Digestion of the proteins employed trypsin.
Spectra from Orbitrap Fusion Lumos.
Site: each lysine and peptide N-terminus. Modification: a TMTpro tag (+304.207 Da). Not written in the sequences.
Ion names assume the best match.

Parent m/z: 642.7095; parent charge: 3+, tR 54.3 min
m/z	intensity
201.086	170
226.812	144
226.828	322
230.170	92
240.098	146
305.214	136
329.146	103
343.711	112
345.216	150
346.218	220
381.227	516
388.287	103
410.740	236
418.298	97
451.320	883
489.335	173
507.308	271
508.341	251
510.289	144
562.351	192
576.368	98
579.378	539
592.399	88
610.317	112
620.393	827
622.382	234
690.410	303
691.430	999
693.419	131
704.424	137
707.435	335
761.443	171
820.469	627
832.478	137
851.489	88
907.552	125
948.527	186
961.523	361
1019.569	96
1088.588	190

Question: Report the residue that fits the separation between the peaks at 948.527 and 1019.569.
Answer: The match is alanine (A): gap 71.042, residue mass 71.037.

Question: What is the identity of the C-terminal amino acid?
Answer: Lysine [K].

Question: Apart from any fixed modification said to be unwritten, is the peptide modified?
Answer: None.

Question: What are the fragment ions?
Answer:
451.32 y1 +K
579.38 y2 +Q
707.44 y3 +Q
907.55 y5 +SL
507.31 b2 +TT
620.39 b3 +I
691.43 b4 +A
820.47 b5 +E
948.53 b6 +Q
1019.57 b7 +A
562.35 y2-NH3
690.41 y3-NH3
1088.59 b8-H2O
592.40 a3
201.09 internal AE
329.15 internal AEQ
305.21 intact tag

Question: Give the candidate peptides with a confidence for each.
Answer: TTIAEQASLQQK
Est. probability: 0.99
Runners-up: none close